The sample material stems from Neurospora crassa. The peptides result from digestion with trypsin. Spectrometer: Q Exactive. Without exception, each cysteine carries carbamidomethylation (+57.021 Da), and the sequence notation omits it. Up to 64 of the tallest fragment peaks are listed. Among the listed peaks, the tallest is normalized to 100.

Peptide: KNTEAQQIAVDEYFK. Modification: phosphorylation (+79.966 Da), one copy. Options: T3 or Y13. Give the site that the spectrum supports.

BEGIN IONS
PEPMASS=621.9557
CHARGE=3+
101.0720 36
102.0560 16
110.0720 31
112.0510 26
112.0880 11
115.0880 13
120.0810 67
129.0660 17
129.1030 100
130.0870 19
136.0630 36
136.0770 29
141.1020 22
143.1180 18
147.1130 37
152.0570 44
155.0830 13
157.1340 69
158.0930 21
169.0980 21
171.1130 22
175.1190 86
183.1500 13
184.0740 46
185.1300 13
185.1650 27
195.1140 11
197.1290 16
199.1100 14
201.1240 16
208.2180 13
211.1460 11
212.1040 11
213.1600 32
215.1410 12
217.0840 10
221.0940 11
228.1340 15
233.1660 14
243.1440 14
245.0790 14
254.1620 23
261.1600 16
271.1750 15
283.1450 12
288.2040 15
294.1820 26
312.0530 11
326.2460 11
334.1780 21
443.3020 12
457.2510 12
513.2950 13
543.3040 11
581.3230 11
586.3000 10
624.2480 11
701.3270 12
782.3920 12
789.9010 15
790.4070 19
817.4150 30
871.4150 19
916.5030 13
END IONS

Site: T3. Peptide: KNT(ph)EAQQIAVDEYFK. Modification at T3 explains y3 at 457.2510, y5 at 701.3270 and y7 at 871.4150; modification at Y13 does not.

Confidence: 0.99
Ions assigned:
y1-H2O 129.1030
immonium F 120.0810
y1 147.1130
immonium Q 101.0720
immonium Y 136.0770
y2 294.1820
y1-NH3 130.0870
y7 871.4150
immonium E 102.0560
b2 243.1440
y5 701.3270
y3 457.2510
b7-H3PO4 782.3920
b5 624.2480